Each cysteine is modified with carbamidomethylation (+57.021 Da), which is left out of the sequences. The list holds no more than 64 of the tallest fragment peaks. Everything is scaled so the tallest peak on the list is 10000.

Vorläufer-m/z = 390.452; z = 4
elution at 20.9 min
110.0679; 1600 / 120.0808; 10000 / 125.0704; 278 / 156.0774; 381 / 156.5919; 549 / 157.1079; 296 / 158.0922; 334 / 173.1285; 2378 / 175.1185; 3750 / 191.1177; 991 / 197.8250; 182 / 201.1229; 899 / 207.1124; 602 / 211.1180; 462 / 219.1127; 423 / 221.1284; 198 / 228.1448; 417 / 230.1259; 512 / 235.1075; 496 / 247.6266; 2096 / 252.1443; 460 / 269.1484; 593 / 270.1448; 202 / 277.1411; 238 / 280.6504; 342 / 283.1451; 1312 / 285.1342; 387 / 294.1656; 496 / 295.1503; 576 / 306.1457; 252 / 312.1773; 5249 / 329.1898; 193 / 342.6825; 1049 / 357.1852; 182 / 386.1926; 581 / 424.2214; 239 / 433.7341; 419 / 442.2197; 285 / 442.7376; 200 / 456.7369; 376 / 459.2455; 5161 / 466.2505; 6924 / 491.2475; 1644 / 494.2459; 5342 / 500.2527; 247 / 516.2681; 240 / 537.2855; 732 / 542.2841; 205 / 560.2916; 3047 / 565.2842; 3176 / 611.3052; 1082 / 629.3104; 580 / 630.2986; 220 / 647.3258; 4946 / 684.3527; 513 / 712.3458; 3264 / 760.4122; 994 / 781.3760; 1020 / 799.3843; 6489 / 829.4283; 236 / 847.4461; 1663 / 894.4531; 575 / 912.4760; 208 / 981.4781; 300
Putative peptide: AREHAFSLSTFHR
Assignment confidence: 0.99
Close rivals: none found
PTMs: none
Formula: C69H103N23O19
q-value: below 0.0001
Species: Sordaria macrospora
Stretches of unproven order: A1-R2
Matched peaks:
110.0679; 1600 = none / 120.0808; 10000 = imm. F / 125.0704; 278 = none / 156.0774; 381 = none / 156.5919; 549 = y(2)++ / 157.1079; 296 = y(1)-H2O / 158.0922; 334 = y(1)-NH3 / 173.1285; 2378 = internal SL-CO / 175.1185; 3750 = y(1) / 191.1177; 991 = internal AF-CO / 197.8250; 182 = none / 201.1229; 899 = internal SL / 207.1124; 602 = internal FS-CO / 211.1180; 462 = b(2)-NH3 / 219.1127; 423 = internal AF / 221.1284; 198 = none / 228.1448; 417 = b(2) / 230.1259; 512 = y(3)++ / 235.1075; 496 = internal FS / 247.6266; 2096 = b(4)++ / 252.1443; 460 = none / 269.1484; 593 = none / 270.1448; 202 = none / 277.1411; 238 = none / 280.6504; 342 = y(4)++ / 283.1451; 1312 = b(5)++ / 285.1342; 387 = internal FH / 294.1656; 496 = y(2)-H2O / 295.1503; 576 = y(2)-NH3 / 306.1457; 252 = internal AFS / 312.1773; 5249 = y(2) / 329.1898; 193 = a(3) / 342.6825; 1049 = none / 357.1852; 182 = b(3) / 386.1926; 581 = p-NH3++++ / 424.2214; 239 = y(7)++ / 433.7341; 419 = none / 442.2197; 285 = y(3)-NH3 / 442.7376; 200 = none / 456.7369; 376 = b(8)++ / 459.2455; 5161 = y(3) / 466.2505; 6924 = a(4) / 491.2475; 1644 = b(9)-H2O++ / 494.2459; 5342 = b(4) / 500.2527; 247 = b(9)++ / 516.2681; 240 = none / 537.2855; 732 = a(5) / 542.2841; 205 = y(4)-H2O / 560.2916; 3047 = y(4) / 565.2842; 3176 = b(5) / 611.3052; 1082 = none / 629.3104; 580 = y(5)-H2O / 630.2986; 220 = y(5)-NH3 / 647.3258; 4946 = y(5) / 684.3527; 513 = a(6) / 712.3458; 3264 = b(6) / 760.4122; 994 = y(6) / 781.3760; 1020 = b(7)-H2O / 799.3843; 6489 = b(7) / 829.4283; 236 = y(7)-H2O / 847.4461; 1663 = y(7) / 894.4531; 575 = b(8)-H2O / 912.4760; 208 = b(8) / 981.4781; 300 = b(9)-H2O

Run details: organism=Sordaria macrospora. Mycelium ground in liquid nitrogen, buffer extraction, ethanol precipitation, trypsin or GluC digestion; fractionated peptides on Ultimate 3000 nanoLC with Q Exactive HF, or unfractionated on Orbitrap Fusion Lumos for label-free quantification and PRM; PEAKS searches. Proteolysis: trypsin.